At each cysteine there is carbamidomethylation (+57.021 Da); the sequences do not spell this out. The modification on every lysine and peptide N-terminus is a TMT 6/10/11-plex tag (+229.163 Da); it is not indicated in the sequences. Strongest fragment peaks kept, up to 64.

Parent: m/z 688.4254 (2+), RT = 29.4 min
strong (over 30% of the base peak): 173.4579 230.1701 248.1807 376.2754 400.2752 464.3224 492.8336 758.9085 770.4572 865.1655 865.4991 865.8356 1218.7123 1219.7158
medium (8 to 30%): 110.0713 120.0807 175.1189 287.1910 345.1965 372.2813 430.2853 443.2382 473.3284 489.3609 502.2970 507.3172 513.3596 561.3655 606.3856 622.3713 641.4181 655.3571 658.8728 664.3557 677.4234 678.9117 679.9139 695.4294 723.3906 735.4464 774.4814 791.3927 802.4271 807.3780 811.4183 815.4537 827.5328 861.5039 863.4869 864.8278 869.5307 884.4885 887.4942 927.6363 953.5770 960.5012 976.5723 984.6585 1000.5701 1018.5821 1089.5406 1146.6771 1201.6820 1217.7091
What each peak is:
- 376.2754: y1 +K
- 507.3172: y2 +M
- 606.3856: y3 +V
- 863.4869: y5 +QE
- 976.5723: y6 +L
- 287.1910: b1 +G
- 400.2752: b2 +L
- 513.3596: b3 +L
- 641.4181: b4 +Q
- 770.4572: b5 +E
- 869.5307: b6 +V
- 1000.5701: b7 +M
- 372.2813: a2
- 679.9139: precursor-NH3^2+
- 230.1701: intact tag
Assignment: GLLQEVMK
Posterior probability: 0.99
Modifications: only the fixed ones
Formula: C56[13C]8H112N12[15N]2O16S
Share of listed intensity explained: 30%
Bond coverage: 7 of 7
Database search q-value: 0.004
Source protein: A-kinase anchor protein 4 (AKAP4, Q5JQC9)
Residues the ladder does not order: none

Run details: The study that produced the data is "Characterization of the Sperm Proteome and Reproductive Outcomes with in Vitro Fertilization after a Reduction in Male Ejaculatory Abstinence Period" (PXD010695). Sample species: Homo sapiens. The digestion used trypsin. Mass spectrometer: Orbitrap Fusion. Fragmentation method: HCD.